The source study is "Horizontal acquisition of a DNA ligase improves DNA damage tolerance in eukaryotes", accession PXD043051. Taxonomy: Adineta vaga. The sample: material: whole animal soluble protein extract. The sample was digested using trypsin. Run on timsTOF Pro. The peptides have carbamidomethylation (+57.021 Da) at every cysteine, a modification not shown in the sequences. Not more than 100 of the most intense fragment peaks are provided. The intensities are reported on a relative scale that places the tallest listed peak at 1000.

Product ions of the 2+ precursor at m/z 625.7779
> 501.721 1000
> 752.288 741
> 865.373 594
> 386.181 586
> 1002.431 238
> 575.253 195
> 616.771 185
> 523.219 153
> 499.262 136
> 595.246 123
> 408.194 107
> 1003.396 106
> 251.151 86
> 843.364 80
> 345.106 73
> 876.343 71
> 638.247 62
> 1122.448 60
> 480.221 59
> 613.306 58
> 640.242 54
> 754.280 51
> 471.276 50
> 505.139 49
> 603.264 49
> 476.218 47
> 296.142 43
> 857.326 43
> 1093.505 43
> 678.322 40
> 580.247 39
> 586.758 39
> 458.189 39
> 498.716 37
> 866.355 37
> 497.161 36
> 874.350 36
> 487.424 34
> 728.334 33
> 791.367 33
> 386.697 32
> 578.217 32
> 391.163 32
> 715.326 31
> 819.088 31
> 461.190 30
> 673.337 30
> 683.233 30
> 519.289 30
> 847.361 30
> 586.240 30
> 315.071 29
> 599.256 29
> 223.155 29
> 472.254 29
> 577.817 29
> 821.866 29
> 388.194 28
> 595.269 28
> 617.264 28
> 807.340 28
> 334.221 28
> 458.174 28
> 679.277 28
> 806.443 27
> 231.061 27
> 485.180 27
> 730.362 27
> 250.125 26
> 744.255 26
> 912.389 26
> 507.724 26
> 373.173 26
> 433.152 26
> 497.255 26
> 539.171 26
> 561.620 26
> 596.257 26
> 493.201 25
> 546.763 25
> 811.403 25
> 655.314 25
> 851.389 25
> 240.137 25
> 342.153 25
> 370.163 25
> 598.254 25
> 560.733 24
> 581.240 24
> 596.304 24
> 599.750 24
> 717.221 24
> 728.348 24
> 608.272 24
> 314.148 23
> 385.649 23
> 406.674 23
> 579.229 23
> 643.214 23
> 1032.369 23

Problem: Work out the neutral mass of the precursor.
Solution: 1249.541 Da. Working: subtract the proton mass 1.00728 from the m/z, then multiply by 2.

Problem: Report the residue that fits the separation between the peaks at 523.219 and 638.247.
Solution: Peak-to-peak difference 115.028; matches aspartate (D), residue mass 115.027.

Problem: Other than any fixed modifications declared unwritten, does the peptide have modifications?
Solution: No reportable modification.

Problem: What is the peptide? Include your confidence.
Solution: TFHINDDCTK
Match probability: 0.99

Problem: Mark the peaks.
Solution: 223.155 -> internal-HI-CO; 231.061 -> internal-DD; 251.151 -> internal-HI; 345.106 -> internal-NDD; 386.181 -> b3; 391.163 -> y3-NH3; 408.194 -> y3; 458.189 -> internal-INDD; 480.221 -> internal-HIND; 493.201 -> b8-H2O++; 499.262 -> b4; 501.721 -> y8++; 505.139 -> internal-NDDC; 523.219 -> y4; 575.253 -> y9++; 613.306 -> b5; 616.771 -> parent-H2O++; 617.264 -> parent-NH3++; 638.247 -> y5; 728.334 -> b6; 752.288 -> y6; 843.364 -> b7; 847.361 -> y7-H2O; 865.373 -> y7; 1002.431 -> y8; 1003.396 -> b8

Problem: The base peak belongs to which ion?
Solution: m/z: 501.721 | Ion: y8++ | Description: the last 8 residues (HINDDCTK), charge 2+

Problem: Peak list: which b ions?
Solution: b3, b4, b5, b6, b7 and b8.

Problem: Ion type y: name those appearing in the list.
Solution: y3, y4, y5, y6, y7, y8 and y9.

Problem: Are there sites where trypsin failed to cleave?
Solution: There are none.